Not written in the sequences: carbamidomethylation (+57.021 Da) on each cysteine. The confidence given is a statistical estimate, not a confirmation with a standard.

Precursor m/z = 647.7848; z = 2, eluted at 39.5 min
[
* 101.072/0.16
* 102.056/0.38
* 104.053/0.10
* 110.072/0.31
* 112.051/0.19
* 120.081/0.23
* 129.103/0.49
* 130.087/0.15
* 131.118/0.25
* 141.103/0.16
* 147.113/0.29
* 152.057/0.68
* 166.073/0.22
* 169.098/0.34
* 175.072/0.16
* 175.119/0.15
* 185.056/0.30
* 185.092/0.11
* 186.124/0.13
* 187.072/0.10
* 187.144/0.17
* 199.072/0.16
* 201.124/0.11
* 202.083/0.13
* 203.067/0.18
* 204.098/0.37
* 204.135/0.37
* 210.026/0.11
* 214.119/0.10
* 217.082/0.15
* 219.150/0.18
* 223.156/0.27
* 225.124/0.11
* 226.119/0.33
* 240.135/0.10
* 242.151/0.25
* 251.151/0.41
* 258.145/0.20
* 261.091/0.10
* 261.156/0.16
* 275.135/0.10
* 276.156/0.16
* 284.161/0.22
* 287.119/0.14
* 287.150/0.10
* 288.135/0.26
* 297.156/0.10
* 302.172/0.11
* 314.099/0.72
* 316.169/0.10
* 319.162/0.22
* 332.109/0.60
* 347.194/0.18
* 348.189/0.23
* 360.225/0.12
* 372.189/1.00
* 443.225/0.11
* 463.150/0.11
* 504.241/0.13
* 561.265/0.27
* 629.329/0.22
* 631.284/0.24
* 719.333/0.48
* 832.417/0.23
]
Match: DSEMLASGGQDGK - 99%
Mass error: +3.4 ppm; Matched intensity: 38%; Bond coverage: 9 of 12; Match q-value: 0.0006; Stretches of unproven order: D1-S2, A6-S7, G9-Q10
Identified fragments: 314.099 b3-18, 332.109 b3, 129.103 y1-18, 719.333 y8, 102.056 immonium E, 204.135 y2, 185.056 b2-18, 147.113 y1, 561.265 y6, 832.417 y9, 319.162 y3, 203.067 b2, 175.072 a2, 101.072 immonium Q, 130.087 y1-17, 186.124 y2-18, 202.083 int SGG, 504.241 y5, 463.150 b4, 104.053 immonium M, 316.169 int MLA

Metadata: The proteins underwent trypsin digestion. The measurements used Q Exactive as the mass spectrometer and HCD for fragmentation.